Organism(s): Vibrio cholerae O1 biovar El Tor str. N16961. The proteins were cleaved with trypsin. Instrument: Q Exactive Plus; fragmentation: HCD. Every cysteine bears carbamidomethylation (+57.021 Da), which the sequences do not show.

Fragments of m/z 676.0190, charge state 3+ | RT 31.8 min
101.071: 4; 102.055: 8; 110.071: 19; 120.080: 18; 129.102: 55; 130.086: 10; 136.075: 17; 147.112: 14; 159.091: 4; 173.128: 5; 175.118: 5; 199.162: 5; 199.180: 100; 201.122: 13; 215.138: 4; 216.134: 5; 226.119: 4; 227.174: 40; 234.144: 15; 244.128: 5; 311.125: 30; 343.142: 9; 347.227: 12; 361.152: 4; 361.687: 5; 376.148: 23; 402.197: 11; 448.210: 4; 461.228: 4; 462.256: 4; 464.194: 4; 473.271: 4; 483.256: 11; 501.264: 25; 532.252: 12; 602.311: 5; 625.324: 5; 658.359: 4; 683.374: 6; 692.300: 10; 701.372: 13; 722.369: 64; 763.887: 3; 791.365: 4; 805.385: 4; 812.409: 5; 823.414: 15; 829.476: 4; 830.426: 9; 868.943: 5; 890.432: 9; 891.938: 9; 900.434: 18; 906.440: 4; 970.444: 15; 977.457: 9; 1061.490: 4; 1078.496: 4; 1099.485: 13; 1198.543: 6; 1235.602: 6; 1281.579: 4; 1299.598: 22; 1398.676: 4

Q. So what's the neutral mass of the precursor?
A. 2025.035 Da, i.e. (m/z − 1.00728) × 3.

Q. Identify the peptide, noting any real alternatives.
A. ILTGDKVTVEM[+15.9949]TPYDLSK
Posterior probability: 99%
Could also be: none close

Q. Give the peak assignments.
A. 199.180 a_2, 722.369 y_6, 129.102 y_1-H2O, 227.174 b_2, 376.148 int(VEM[+15.9949]), 1299.598 y_11, 900.434 y_16++, 136.075 imm Y, 823.414 y_7, 234.144 y_2, 970.444 y_8, 147.112 y_1, 1099.485 y_9, 701.372 b_13++, 201.122 int(VT), 347.227 y_3, 402.197 int(TGDK), 130.086 y_1-NH3, 102.055 imm E, 1235.602 y_11-CH4SO, 1198.543 y_10, 216.134 y_2-H2O, 173.128 int(VT-CO), 625.324 y_5, 602.311 b_11++, 361.687 y_6++, 244.128 int(DK), 1398.676 y_12, 1281.579 y_11-H2O, 462.256 y_4, 215.138 int(LT), 763.887 y_13++

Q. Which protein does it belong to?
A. Translation initiation factor IF-1 (infA, P65128), residues 47 to 64.

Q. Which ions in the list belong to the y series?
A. y1, y2, y3, y4, y5, y6, y7, y8, y9, y10, y11, y12, y13 and y16.

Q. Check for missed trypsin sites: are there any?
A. 1, namely after K6.

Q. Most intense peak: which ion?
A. Ion: a_2. m/z: 199.180. Corresponds to the first 2 residues (IL), charge 1+, minus CO.